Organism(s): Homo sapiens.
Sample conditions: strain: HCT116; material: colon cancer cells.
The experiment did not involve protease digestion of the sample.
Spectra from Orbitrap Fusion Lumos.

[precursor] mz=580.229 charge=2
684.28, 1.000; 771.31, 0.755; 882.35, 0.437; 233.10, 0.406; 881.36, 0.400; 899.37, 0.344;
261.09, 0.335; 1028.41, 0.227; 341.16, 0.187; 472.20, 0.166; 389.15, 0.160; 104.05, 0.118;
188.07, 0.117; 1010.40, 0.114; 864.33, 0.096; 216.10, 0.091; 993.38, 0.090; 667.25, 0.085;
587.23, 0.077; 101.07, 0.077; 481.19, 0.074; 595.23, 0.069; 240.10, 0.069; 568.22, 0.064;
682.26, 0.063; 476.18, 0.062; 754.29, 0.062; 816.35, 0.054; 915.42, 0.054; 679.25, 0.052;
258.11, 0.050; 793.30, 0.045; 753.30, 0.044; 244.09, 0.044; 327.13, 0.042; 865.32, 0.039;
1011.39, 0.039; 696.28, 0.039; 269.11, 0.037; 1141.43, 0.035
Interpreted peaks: 684.28 y6, 771.31 y7, 882.35 y8-NH3, 233.10 a2, 881.36 y8-H2O, 899.37 y8, 261.09 b2, 1028.41 y9, 341.16 y3, 472.20 y4, 389.15 b3, 104.05 M immonium, 1010.40 y9-H2O, 216.10 internal QS, 667.25 y6-NH3, 587.23 y5, 101.07 Q immonium, 481.19 internal PDMH, 595.23 internal PDMHN, 240.10 internal EQ-H2O, 476.18 b4, 754.29 y7-NH3, 258.11 internal EQ, 753.30 y7-H2O, 1011.39 y9-NH3, 269.11 internal MH
Plausible peptides:
1) MEQSPDMHNA 0.99
Molecular formula: C45H70N14O18S2 | Theoretical neutral mass: 1158.4434 Da | Intensity explained: 87% | Observed mass: 1158.443 Da | Stretches of unproven order: H8-A10